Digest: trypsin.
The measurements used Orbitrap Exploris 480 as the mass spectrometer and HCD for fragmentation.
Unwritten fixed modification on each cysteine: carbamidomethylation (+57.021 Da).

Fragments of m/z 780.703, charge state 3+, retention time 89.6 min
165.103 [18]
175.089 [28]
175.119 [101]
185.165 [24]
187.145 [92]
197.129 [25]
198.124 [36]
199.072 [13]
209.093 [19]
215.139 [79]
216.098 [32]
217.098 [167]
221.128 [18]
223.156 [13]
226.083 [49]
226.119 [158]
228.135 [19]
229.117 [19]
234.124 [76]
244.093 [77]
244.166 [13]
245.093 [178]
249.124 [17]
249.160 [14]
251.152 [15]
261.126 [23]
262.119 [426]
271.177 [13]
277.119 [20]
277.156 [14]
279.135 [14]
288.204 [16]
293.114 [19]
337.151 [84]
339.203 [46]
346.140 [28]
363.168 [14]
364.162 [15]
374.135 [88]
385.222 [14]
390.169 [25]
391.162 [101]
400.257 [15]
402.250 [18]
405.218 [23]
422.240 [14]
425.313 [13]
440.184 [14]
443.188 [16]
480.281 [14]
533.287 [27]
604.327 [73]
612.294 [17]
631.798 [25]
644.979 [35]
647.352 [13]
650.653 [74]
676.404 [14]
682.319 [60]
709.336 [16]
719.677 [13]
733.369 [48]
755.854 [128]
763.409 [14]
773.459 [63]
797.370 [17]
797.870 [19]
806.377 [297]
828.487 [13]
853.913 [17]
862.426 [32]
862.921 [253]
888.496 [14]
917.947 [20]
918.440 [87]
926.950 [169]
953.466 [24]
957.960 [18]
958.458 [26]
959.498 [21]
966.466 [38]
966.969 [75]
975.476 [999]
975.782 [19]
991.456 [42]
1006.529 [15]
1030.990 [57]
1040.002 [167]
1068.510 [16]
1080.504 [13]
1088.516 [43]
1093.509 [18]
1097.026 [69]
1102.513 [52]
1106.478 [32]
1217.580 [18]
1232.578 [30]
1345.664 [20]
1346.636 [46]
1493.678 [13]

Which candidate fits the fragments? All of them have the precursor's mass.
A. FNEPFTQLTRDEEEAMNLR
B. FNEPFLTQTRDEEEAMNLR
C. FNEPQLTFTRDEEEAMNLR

C, namely FNEPQLTFTRDEEEAMNLR. Matching b and y ions: 16 for A, 16 for B and 19 for C.

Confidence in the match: firm
Peak labels: y(16)^2 at 975.476; b(2) at 262.119; y(13)^2 at 806.377; y(14)^2 at 862.921; b(2)-17 at 245.093; y(15)^2 at 926.950; y(17)^2 at 1040.002; int. PQ at 226.119; y(12)^2 at 755.854; y(1) at 175.119; b(3) at 391.162; int. LT-28 at 187.145; b(3)-17 at 374.135; y(15)-17^2 at 918.440; int. LT at 215.139; int. NE at 244.093; a(2) at 234.124; y(16)-17^2 at 966.969; y(16)^3 at 650.653; y(5) at 604.327; y(18)^2 at 1097.026; y(11)^2 at 682.319; y(17)-18^2 at 1030.990; int. NE-18 at 226.083; y(6) at 733.369; int. PQL at 339.203; y(18)-17^2 at 1088.516; y(8) at 991.456; y(16)-18^2 at 966.466; int. PQ-28 at 198.124; int. NE-28 at 216.098; y(9) at 1106.478; y(4) at 533.287; int. LT-18 at 197.129; y(10)^2 at 631.798; y(15)-18^2 at 917.947; y(13)-17^2 at 797.870; int. NL at 228.135; int. TF-28 at 221.128; y(3) at 402.250; y(14)-18^2 at 853.913; int. TF at 249.124; y(13)-18^2 at 797.370; y(2) at 288.204; y(3)-17 at 385.222; a(3) at 363.168; y(2)-17 at 271.177; y(12)-17 at 1493.678